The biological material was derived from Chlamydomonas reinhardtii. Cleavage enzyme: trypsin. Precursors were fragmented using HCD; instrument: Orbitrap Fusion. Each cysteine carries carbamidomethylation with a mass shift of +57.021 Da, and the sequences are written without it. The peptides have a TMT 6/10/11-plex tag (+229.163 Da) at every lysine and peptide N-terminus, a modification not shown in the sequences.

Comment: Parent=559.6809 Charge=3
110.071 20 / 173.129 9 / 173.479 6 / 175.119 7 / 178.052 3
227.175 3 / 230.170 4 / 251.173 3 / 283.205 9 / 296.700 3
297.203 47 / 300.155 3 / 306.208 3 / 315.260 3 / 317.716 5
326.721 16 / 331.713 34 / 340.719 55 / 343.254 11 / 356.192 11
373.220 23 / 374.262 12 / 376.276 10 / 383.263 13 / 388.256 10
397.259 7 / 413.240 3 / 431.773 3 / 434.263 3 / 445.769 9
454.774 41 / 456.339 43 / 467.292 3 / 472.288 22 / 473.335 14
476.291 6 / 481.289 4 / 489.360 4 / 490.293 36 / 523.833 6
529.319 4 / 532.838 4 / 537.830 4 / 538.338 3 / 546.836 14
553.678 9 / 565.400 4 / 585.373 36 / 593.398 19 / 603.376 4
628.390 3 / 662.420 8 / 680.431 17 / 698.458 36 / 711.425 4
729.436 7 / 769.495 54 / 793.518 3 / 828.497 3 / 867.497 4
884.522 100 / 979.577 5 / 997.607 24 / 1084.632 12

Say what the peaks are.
{"y1 +R": 175.12, "y3 +PT": 373.22, "y4 +V": 472.29, "y5 +L": 585.37, "y6 +L": 698.46, "y7 +A": 769.50, "y8 +N[Deamidated]": 884.52, "y9 +I": 997.61, "y10 +S": 1084.63, "b1 +I": 343.25, "b2 +L": 456.34, "b3 +H": 593.40, "b3 2+": 297.20, "b4 +S": 680.43, "b4 2+": 340.72, "b5 +I": 793.52, "b5 2+": 397.26, "b6 2+ +N[Deamidated]": 454.77, "b7 +A": 979.58, "b7 2+": 490.29, "b8 2+ +L": 546.84, "b9 2+ +L": 603.38, "y3-NH3": 356.19, "y8-NH3": 867.50, "b4-H2O": 662.42, "b4-H2O 2+": 331.71, "b5-H2O 2+": 388.26, "b6-H2O 2+": 445.77, "b7-H2O 2+": 481.29, "b8-H2O 2+": 537.83, "a1": 315.26, "a3": 565.40, "precursor-H2O 3+": 553.68, "internal LL": 227.18, "internal IN[Deamidated]A": 300.16, "internal IN[Deamidated]AL": 413.24, "imm(H)": 110.07, "intact tag": 230.17}

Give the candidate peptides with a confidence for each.
ILHSIN[Deamidated]ALLVPTR
How sure: 0.99

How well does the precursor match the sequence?
The m/z should be 559.6802 in theory, so the error is +1.2 ppm.

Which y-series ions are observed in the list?
y1, y3, y4, y5, y6, y7, y8, y9 and y10.